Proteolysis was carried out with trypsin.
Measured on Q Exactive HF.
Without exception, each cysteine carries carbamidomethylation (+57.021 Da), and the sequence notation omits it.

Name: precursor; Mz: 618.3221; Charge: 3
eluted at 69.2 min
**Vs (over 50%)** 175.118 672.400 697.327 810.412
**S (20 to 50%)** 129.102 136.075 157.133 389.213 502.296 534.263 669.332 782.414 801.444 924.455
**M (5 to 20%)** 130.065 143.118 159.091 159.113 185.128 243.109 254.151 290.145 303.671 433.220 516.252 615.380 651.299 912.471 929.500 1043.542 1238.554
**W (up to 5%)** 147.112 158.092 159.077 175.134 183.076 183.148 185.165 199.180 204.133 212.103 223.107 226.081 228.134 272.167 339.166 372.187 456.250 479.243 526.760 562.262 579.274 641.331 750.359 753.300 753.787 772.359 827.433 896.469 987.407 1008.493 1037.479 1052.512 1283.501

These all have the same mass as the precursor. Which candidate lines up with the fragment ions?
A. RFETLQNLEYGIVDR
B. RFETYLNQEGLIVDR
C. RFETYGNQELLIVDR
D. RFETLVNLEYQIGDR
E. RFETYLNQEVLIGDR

Answer: B (RFETYLNQEGLIVDR). Ion types: b and y; matched: 7 for A, 17 for B, 9 for C, 5 for D and 14 for E.

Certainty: near certain
Matched peaks: 672.400 [y6], 697.327 [b5], 175.118 [y1], 810.412 [b6], 502.296 [y4], 136.075 [immonium Y], 801.444 [y7], 389.213 [y3], 782.414 [b13(2+)], 924.455 [b7], 534.263 [b4], 669.332 [a5], 912.471 [y8-NH3], 615.380 [y5], 929.500 [y8], 1043.542 [y9], 290.145 [y2], 516.252 [b4-H2O], 433.220 [b3], 243.109 [int NQ], 526.760 [b8(2+)], 456.250 [y8-H2O(2+)], 228.134 [int LN], 1052.512 [b8], 372.187 [y3-NH3], 158.092 [y1-NH3]